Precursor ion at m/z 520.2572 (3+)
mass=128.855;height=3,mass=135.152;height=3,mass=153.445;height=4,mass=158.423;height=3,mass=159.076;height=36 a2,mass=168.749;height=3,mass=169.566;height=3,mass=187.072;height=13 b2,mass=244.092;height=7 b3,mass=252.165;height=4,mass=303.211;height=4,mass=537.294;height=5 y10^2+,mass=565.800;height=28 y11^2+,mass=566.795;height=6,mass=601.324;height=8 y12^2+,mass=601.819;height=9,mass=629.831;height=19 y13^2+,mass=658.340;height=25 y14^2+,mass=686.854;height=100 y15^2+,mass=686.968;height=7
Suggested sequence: DAGGGAGAAGRDELVSR
Confidence in the match: high
Modifications: none
Calculated monoisotopic mass: 1557.7495 Da
Explained intensity: 83%
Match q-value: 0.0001
Source protein: Protein arginine N-methyltransferase 9 (PRMT9, Q6P2P2)
Position in protein: 11-27
Order taken from the database: D1-A2, A8-R17

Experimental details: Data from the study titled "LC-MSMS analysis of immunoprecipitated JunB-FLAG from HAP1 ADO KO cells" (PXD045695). Sample from Homo sapiens. The study asks whether N-terminal cysteine proteins are acetylated by NatA or oxidised by the oxygen-sensing enzyme ADO. Here, FLAG-tagged JunB was immunoprecipitated from ADO knockout HAP1 cells treated with control siRNA or siRNA against NAA10 or NAA20, with two biological replicates each. The JunB N-terminal acetylation status was then determined by LC-MS/MS. Experimental condition: strain: HAP1; material: cells; genotype: ADO knockout, transfected with JUNB-FLAG plasmid; health: chronic myelogenous leukemia derived cell line; treatment: non-targeting control siRNA; dose: 25 nM siRNA; medium: IMDM; extract: JUNB-FLAG immunoprecipitation (Flag-Trap), Arg-C digest. Tandem mass spectra were obtained on Orbitrap Eclipse by means of HCD fragmentation.